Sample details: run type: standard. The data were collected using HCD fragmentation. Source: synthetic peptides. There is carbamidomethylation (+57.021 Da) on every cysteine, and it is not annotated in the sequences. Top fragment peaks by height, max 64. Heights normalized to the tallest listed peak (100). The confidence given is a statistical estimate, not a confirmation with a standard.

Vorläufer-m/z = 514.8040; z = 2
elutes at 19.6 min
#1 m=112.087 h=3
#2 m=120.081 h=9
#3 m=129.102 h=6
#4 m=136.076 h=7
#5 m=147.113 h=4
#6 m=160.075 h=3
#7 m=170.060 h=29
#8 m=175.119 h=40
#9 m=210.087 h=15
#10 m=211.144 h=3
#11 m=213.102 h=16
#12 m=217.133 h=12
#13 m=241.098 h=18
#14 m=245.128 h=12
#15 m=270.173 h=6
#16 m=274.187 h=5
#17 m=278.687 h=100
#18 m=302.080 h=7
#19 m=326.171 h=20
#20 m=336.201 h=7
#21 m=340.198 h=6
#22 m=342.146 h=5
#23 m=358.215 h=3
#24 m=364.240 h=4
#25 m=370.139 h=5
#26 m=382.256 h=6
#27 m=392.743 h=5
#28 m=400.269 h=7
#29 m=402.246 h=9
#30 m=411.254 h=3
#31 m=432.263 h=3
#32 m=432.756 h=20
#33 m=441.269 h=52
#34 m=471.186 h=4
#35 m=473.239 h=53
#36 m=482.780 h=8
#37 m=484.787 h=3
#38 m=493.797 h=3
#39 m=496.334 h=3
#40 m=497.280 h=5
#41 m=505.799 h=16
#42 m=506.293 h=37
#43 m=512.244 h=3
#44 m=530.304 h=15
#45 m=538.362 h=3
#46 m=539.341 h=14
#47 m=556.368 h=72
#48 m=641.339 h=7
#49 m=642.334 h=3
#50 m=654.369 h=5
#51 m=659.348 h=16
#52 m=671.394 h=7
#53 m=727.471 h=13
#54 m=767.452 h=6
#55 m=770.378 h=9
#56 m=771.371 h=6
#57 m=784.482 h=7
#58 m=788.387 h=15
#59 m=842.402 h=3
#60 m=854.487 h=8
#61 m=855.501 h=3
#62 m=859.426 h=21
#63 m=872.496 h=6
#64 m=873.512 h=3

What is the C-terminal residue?
Arginine, symbol R.

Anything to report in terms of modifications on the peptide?
No, none.

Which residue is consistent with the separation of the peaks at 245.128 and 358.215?
Measured gap 113.087 versus residue mass 113.084: a match to leucine or isoleucine (L/I).

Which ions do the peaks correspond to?
175.119 [y1] | 556.368 [y4] | 278.687 [y4²⁺] | 671.394 [y5] | 336.201 [y5²⁺] | 784.482 [y6] | 392.743 [y6²⁺] | 441.269 [y7²⁺] | 245.128 [b2] | 358.215 [b3] | 473.239 [b4] | 854.487 [b7] | 539.341 [y4-NH3] | 270.173 [y4-NH3²⁺] | 654.369 [y5-NH3] | 767.452 [y6-NH3] | 432.263 [y7-H2O²⁺] | 432.756 [y7-NH3²⁺] | 340.198 [b3-H2O] | 217.133 [a2] | 505.799 [p-H2O²⁺] | 506.293 [p-NH3²⁺] | 211.144 [internal PL] | 326.171 [internal PLD] | 382.256 [internal PKR] | 497.280 [internal DPKR] | 112.087 [immonium R-NH3] | 120.081 [immonium F]

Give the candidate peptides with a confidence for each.
1) FPLDPKRR - almost certain

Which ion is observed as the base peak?
m/z 278.687 corresponds to y4²⁺, i.e. the last 4 residues (PKRR), charge 2+.

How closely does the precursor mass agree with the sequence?
The theoretical value, m/z 514.8036, yields a relative error of +0.7 ppm.

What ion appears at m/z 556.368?
m/z 556.368 is due to y4, that is, the last 4 residues (PKRR), charge 1+.

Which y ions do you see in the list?
y1, y4, y5, y6 and y7.